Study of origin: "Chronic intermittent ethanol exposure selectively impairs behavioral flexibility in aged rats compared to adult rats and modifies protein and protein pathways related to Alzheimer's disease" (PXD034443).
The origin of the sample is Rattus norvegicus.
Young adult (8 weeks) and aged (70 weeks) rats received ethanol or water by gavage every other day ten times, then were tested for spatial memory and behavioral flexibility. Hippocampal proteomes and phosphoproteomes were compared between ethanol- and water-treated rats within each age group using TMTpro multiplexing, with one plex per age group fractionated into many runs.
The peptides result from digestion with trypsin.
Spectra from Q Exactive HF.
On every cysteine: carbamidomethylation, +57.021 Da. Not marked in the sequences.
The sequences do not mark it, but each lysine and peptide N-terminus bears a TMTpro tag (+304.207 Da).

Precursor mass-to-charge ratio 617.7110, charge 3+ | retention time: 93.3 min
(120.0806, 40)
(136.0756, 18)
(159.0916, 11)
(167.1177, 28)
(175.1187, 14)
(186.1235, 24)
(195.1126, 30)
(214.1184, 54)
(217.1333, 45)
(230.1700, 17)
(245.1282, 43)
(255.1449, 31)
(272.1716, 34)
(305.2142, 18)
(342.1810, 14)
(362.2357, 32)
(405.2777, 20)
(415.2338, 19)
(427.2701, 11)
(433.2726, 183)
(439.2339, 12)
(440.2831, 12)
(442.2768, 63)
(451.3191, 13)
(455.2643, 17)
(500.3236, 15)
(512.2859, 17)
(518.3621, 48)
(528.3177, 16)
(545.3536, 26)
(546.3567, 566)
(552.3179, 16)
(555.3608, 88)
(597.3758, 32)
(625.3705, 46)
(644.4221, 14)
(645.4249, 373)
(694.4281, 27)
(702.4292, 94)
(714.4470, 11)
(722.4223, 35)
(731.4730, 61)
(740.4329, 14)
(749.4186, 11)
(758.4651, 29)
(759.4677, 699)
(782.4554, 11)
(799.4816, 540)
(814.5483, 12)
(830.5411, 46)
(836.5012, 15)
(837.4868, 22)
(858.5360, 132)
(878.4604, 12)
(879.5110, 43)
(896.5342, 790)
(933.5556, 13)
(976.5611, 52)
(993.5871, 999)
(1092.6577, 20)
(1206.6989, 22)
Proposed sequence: GALVNVPPPFLGLPR (99%)
Calculated mass: 1850.1103 Da; Precursor error: +0.5 ppm; Measured neutral mass: 1850.111 Da; Residues whose order the peaks leave open: G12-L13
Identified fragments:
imm. F	120.0806
PP-CO internal	167.1177
y1	175.1187
VN-CO internal	186.1235
PP internal	195.1126
VN internal	214.1184
PF-CO internal	217.1333
PF internal	245.1282
y2-NH3	255.1449
y2	272.1716
cleaved tag	305.2142
PPF internal	342.1810
b1	362.2357
a2	405.2777
PFLG internal	415.2338
b2	433.2726
PPPF internal	439.2339
y4	442.2768
PPFL internal	455.2643
PPFLG internal	512.2859
a3	518.3621
PFLGL internal	528.3177
b3	546.3567
PPPFL internal	552.3179
y5	555.3608
PPFLGL internal	625.3705
b4	645.4249
y6	702.4292
a5	731.4730
b5	759.4677
y7-NH3	782.4554
y7	799.4816
a6	830.5411
b6	858.5360
y8-NH3	879.5110
y8	896.5342
y9-NH3	976.5611
y9	993.5871
y10	1092.6577
y11	1206.6989